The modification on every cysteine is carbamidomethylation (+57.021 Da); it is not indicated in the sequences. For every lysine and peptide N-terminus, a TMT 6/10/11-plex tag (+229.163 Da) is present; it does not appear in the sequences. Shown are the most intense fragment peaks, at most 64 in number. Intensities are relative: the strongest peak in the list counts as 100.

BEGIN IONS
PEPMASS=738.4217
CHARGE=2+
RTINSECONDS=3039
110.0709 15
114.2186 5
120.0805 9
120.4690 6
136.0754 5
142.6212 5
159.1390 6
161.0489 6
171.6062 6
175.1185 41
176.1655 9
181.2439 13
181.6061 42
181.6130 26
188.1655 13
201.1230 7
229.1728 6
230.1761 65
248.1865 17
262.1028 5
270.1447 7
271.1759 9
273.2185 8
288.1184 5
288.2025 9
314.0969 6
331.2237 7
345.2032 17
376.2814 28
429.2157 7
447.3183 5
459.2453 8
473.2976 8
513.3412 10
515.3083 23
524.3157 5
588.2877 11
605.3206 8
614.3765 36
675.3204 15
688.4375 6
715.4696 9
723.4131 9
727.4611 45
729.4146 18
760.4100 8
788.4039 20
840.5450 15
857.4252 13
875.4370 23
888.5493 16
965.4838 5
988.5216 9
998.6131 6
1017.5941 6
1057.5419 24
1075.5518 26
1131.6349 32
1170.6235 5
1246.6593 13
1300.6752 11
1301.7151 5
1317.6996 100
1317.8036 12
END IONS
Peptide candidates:
* DNESLSLSILR (almost certain)
Modifications: only the fixed ones
Molecular formula: C60[13C]4H111N16[15N]O22
Theoretical neutral mass: 1474.8194 Da
Matched intensity: 33%
Source protein: Ribonuclease E (rne, P21513)
Species: Escherichia coli
Stretches of unproven order: none
Matched peaks: [(175.12, "y1"), (1131.63, "y10"), (1075.55, "b8"), (1057.54, "b8-H2O"), (875.44, "b6"), (788.40, "b5"), (729.41, "prec-H2O^2"), (345.20, "b1"), (888.55, "y8"), (675.32, "b4"), (857.43, "b6-H2O"), (588.29, "b3"), (288.20, "y2"), (271.18, "y2-NH3"), (988.52, "b7"), (760.41, "a5"), (459.25, "b2"), (688.44, "y6"), (1017.59, "y9"), (1301.72, "b10"), (1170.62, "b9-H2O")]

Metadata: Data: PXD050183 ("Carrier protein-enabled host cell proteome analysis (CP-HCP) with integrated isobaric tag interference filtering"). Organism of origin: Escherichia coli. The sample: strain: DH5-alpha; material: cell lysate digest; medium: LB broth. Protease for the digest: trypsin. For these measurements the instrument was Orbitrap Fusion and fragmentation was done by HCD.